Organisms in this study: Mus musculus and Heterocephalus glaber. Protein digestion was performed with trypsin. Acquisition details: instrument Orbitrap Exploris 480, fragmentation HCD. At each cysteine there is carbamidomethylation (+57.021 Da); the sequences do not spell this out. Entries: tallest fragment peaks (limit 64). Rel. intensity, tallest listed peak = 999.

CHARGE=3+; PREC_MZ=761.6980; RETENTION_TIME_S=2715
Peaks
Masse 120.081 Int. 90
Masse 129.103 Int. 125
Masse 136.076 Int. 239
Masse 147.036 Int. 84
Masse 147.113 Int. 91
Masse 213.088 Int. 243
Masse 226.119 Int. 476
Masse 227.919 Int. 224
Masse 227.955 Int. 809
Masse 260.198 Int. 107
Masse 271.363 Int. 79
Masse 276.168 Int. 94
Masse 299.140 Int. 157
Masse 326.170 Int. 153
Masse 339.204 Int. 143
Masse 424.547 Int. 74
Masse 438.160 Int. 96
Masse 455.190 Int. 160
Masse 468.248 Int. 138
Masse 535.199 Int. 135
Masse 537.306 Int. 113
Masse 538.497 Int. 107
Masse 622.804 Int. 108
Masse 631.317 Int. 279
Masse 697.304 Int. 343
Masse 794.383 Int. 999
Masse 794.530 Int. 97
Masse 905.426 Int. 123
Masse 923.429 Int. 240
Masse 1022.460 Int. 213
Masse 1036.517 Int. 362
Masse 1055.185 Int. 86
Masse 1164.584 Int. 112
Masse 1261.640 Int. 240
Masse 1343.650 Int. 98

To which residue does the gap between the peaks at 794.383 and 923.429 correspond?
Gap: 129.046 | Match: glutamate (E) | Residue mass: 129.043

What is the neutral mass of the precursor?
Computed: 2282.072 Da. Method: (m/z − 1.00728) × 3.

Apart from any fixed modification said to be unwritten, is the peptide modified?
Nope.

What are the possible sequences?
YYQQNPDIPQLEPCNYLK
Reliability: 99%

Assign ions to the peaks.
147.11 -> y1 | 260.20 -> y2 | 537.31 -> y4 | 794.38 -> y6 | 923.43 -> y7 | 1036.52 -> y8 | 1164.58 -> y9 | 1261.64 -> y10 | 631.32 -> y10^2+ | 455.19 -> b3 | 697.30 -> b5 | 1022.46 -> b8 | 129.10 -> y1-H2O | 905.43 -> y7-H2O | 622.80 -> y10-NH3^2+ | 438.16 -> b3-NH3 | 1343.65 -> b11-NH3 | 299.14 -> a2 | 213.09 -> int(PD) | 226.12 -> int(PQ) | 326.17 -> int(PDI) | 339.20 -> int(IPQ) | 468.25 -> int(PQLE) | 535.20 -> int(PCNY) | 136.08 -> imm(Y)

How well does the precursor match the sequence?
That is an error of +1.9 ppm, since the calculated m/z is 761.6965.

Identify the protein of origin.
Peroxisomal bifunctional enzyme (EHHADH, A0A0P6JVW9, Heterocephalus glaber), residues 683 to 700 (not unique: other genes encoding it, 1).

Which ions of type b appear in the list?
b3, b5 and b8.

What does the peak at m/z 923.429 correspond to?
m/z 923.429 is identified as y7, representing the last 7 residues (EPCNYLK), charge 1+.